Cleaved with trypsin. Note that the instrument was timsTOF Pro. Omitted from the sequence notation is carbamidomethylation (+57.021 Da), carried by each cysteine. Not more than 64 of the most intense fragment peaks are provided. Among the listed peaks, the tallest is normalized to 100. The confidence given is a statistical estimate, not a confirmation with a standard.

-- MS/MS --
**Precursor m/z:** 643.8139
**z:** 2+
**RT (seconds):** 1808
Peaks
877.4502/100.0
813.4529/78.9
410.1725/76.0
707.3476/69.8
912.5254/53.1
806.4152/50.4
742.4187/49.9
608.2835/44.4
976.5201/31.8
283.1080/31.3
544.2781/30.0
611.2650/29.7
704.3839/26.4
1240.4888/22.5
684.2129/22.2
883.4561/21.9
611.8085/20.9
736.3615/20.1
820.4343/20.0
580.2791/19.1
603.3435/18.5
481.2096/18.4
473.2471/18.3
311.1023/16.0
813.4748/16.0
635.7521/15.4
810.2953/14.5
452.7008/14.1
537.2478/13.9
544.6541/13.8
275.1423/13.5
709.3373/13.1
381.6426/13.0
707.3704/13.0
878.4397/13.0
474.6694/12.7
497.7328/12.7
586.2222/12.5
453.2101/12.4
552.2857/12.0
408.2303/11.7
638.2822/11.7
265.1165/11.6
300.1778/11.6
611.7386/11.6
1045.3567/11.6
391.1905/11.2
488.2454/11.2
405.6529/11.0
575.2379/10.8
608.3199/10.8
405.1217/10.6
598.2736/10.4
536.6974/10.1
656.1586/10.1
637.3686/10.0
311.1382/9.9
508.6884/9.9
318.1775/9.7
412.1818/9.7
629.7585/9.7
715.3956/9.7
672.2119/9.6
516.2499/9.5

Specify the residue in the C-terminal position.
R, that is, arginine.

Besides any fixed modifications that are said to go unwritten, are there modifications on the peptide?
Yes; oxidation on M1 and oxidation on M11.

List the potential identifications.
M(+15.99)YVAVVAGTGM(+15.99)R - 0.99

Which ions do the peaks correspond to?
537.2478 -> y5, 608.2835 -> y6, 707.3476 -> y7, 806.4152 -> y8, 877.4502 -> y9, 976.5201 -> y10, 311.1023 -> b2, 410.1725 -> b3, 481.2096 -> b4, 580.2791 -> b5, 473.2471 -> y5-CH4SO, 544.2781 -> y6-CH4SO, 742.4187 -> y8-CH4SO, 813.4529 -> y9-CH4SO, 912.5254 -> y10-CH4SO, 283.1080 -> a2, 552.2857 -> a5

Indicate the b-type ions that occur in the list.
b2, b3, b4 and b5.

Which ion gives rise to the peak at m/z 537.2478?
Ion y5 is the peak at m/z 537.2478: the last 5 residues (GTGMR), charge 1+.